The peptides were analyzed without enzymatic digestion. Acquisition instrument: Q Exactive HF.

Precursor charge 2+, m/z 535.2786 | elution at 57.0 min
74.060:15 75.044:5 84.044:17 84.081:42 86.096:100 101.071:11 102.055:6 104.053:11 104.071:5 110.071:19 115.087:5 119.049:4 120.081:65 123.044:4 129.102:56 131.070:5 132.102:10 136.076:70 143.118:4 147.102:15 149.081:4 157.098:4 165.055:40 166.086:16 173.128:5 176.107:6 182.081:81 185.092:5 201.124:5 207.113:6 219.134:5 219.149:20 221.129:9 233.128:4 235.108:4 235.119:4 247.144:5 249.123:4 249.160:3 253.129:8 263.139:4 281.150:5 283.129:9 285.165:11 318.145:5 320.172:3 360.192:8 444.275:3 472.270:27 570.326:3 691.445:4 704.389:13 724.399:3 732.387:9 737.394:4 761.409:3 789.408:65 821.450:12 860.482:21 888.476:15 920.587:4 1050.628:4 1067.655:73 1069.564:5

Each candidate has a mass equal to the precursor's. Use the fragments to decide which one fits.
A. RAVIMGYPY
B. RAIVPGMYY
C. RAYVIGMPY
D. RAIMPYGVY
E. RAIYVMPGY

D
The counts of b and y ions that match are 2 for A, 2 for B, 2 for C, 7 for D and 2 for E.

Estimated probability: 99%
Ions assigned: 86.096 (immonium L/I), 182.081 (y1), 136.076 (immonium Y), 789.408 (b7), 472.270 (b4), 860.482 (a8), 888.476 (b8), 704.389 (a6), 104.053 (immonium M), 285.165 (b5²⁺), 732.387 (b6), 318.145 (PYG internal), 281.150 (y2), 263.139 (y2-H2O), 761.409 (a7), 444.275 (a4)